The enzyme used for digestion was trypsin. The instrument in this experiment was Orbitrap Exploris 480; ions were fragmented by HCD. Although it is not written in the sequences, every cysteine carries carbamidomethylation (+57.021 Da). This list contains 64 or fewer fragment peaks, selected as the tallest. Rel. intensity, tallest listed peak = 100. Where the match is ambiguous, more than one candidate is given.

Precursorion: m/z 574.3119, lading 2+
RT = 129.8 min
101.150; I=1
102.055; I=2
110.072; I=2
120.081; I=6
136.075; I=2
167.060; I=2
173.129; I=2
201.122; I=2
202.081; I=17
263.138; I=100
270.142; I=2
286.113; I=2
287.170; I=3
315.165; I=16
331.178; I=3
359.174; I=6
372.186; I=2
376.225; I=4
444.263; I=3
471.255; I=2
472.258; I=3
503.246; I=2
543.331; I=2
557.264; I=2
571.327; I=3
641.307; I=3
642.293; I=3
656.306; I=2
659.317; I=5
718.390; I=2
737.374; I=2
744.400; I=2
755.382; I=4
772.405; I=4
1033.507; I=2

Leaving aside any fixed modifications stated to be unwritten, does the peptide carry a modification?
None to report.

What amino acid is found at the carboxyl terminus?
F, that is, phenylalanine.

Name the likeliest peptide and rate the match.
* SNLVGMGIIPF, 99%

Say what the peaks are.
y(2): 263.138
y(3): 376.225
b(2): 202.081
b(3): 315.165
b(5): 471.255
b(7): 659.317
b(8): 772.405
b(7)-H2O: 641.307
b(7)-NH3: 642.293
b(8)-NH3: 755.382
a(3): 287.170
int. GMGI: 359.174
imm. F: 120.081